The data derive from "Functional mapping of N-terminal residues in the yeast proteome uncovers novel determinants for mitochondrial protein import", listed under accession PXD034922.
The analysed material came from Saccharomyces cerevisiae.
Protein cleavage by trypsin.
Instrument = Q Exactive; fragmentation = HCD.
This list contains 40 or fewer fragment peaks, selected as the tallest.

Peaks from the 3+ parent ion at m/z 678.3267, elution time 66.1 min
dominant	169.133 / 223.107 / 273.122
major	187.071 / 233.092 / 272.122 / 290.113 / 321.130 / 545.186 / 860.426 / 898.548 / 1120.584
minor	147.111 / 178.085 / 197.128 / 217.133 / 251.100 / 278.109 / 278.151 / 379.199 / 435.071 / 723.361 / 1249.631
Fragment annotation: y1 +K at 147.11; y2 +M at 278.15; y7 at 723.36; y8 +H at 860.43; y10 +FI at 1120.58; y11 +E at 1249.63; b2 +YS at 251.10; b2-H2O at 233.09; b3-H2O at 290.11; a2 at 223.11; GVD internal at 272.12
Interpretation: YSGVDVYEFIHSTGSIMK, probability 0.90
Modifications: none
Calculated monoisotopic mass: 2031.9612 Da
Precursor error: -1.4 ppm
Backbone bonds with an ion: 7 of 17
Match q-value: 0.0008
Taxon: Saccharomyces cerevisiae
Stretches of unproven order: Y1-S2, G3-Y7, F9-I10, S12-I16